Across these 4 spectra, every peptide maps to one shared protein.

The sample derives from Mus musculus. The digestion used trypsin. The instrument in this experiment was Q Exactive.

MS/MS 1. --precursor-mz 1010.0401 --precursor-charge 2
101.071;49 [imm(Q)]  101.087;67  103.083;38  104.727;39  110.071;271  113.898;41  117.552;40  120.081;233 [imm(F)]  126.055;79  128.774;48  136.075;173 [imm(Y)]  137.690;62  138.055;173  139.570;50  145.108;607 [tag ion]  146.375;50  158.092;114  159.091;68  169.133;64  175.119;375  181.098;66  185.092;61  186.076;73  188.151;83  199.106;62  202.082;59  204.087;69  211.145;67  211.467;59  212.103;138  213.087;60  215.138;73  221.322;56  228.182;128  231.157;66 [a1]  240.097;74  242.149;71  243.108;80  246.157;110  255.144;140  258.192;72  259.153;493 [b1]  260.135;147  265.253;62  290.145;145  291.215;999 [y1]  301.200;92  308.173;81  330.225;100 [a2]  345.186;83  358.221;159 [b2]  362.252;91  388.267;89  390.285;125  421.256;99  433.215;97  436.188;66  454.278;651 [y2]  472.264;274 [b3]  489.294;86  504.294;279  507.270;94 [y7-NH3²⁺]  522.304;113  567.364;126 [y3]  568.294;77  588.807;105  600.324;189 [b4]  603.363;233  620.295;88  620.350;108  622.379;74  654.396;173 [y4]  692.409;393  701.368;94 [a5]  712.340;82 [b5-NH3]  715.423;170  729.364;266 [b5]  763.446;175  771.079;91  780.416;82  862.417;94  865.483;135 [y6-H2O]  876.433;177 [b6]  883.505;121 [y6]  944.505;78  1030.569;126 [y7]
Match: (itraq4)-NVNQEFLFTQSLYK(itraq4)
How sure: confident, 99%
Not ruled out: none

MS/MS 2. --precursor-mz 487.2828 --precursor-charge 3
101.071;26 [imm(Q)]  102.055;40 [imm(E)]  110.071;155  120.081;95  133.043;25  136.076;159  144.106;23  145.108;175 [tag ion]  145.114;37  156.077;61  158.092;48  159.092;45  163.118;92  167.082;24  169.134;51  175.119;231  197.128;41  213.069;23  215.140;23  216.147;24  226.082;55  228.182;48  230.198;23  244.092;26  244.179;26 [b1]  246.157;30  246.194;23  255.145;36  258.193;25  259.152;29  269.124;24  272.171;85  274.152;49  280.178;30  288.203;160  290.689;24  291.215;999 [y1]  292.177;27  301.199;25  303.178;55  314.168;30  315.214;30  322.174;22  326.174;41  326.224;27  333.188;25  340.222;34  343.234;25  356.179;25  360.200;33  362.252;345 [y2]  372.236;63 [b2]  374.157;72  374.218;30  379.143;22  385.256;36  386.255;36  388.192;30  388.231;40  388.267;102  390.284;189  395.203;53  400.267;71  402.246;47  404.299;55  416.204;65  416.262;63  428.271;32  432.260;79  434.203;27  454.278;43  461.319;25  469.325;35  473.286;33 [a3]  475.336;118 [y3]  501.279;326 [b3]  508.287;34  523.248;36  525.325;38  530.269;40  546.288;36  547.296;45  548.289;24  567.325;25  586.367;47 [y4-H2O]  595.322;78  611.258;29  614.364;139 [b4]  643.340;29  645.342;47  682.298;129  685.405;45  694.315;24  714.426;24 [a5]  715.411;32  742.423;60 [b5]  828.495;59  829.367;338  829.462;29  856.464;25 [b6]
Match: (itraq4)-VQELQNEIAK(itraq4)
How sure: confident, 99%
Not ruled out: none

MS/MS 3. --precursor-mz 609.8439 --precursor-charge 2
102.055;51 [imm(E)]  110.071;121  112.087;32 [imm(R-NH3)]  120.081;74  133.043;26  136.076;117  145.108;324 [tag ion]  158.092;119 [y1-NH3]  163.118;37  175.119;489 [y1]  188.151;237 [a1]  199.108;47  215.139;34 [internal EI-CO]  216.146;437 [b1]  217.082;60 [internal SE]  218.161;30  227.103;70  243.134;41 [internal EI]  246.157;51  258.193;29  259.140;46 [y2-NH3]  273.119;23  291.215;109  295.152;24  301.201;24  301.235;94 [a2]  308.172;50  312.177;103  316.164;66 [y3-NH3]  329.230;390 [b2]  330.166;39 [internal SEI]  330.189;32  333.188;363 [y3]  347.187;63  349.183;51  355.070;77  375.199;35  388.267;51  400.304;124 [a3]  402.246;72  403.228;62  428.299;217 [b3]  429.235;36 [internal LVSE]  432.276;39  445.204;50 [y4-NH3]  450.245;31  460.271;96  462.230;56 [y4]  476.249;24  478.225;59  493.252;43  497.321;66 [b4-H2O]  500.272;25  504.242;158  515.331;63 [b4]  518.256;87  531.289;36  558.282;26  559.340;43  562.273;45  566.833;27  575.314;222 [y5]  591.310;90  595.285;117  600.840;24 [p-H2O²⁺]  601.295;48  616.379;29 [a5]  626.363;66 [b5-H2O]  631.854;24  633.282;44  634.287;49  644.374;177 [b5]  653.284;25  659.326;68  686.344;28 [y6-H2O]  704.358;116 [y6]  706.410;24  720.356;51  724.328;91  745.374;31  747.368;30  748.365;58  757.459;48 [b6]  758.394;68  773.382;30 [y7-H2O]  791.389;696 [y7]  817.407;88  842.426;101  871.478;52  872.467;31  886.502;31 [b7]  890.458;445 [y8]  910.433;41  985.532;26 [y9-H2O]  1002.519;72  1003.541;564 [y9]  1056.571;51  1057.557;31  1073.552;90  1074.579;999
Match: (itraq4)-ALVSEIEGTR
How sure: confident, 99%
Not ruled out: none

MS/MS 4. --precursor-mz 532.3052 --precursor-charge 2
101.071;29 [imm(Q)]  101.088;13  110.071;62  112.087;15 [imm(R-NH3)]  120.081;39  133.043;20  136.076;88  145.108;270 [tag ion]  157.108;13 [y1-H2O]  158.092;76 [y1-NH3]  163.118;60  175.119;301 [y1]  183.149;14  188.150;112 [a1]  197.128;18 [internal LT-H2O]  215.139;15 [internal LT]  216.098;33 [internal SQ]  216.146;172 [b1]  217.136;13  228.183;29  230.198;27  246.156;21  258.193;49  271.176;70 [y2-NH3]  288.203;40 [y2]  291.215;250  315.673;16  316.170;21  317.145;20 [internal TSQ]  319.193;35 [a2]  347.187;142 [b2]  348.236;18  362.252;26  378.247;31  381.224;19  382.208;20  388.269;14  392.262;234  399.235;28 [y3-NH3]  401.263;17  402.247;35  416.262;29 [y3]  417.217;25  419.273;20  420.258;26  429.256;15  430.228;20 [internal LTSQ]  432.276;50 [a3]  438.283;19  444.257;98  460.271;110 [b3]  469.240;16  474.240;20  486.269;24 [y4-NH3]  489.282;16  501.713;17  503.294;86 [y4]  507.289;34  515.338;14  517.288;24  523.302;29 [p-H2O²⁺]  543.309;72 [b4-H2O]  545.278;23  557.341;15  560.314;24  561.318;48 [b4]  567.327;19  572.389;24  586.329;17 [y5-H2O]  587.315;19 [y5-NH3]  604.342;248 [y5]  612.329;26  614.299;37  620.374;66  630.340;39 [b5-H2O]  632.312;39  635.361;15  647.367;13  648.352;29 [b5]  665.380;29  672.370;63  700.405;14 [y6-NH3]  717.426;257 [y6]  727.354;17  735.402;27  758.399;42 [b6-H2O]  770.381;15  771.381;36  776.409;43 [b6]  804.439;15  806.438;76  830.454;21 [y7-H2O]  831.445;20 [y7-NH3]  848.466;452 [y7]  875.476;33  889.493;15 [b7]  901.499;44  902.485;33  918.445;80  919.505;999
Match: (itraq4)-AMLTSQIR
How sure: confident, 99%
Not ruled out: none

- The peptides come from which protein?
  Coiled-coil domain-containing protein 39 (Ccdc39, Q9D5Y1).

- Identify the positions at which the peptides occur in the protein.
  NVNQEFLFTQSLYK (61-74), VQELQNEIAK (406-415), ALVSEIEGTR (418-427), AMLTSQIR (608-615).

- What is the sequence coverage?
  42 of its 937 residues (4%).